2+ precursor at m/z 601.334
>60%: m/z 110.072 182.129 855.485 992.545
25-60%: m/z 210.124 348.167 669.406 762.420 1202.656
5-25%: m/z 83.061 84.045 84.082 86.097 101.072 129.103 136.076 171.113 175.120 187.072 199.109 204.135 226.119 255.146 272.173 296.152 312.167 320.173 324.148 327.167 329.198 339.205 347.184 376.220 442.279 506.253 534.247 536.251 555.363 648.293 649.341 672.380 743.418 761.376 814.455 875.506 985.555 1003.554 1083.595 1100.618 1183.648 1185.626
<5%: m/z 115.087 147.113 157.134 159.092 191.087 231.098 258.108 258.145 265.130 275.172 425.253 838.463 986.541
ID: TPQILLC[+57.0215]TAGK
Conf.: 0.99
Chemical formula: C52H92N14O16S
Calculated mass: 1200.6536 Da
Matched intensity: 21%
Bonds covered: 10 of 10
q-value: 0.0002
Source protein: mannose-6-phosphate isomerase (manA, A0ABY3Z648)
Species: Streptomyces rimosus
Observed mass: 1200.653 Da
Peaks accounted for: {"84.045": "imm Q-NH3", "84.082": "imm K-NH3", "86.097": "imm L/I", "101.072": "imm Q", "129.103": "y1-H2O", "147.113": "y1", "171.113": "a2", "199.109": "b2", "204.135": "y2", "258.145": "y3-NH3", "275.172": "y3", "327.167": "b3", "376.220": "y4", "536.251": "y5", "649.341": "y6", "762.420": "y7", "875.506": "y8", "985.555": "y9-H2O", "986.541": "y9-NH3", "1083.595": "y10-NH3", "1100.618": "y10"}

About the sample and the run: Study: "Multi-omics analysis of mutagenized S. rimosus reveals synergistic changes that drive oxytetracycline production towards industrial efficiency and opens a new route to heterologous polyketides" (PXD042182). The sample was obtained from Streptomyces rimosus subsp. rimosus. Multi-omics comparison of wild-type Streptomyces rimosus with a classical-mutagenesis oxytetracycline hyperproducer, and a derivative in which the oxytetracycline cluster was deleted, grown in mannitol minimal medium. Label-free proteomes were taken during the oxytetracycline production phase (24 h) in biological triplicates. The runs here are MaxQuant peak-list partitions that each contain spectra from all samples. Sample conditions: material: cells. Digestion was done with trypsin. Instrument for these spectra: Q Exactive HF. Fragments with a clear isotope pattern were recalculated as singly charged ions.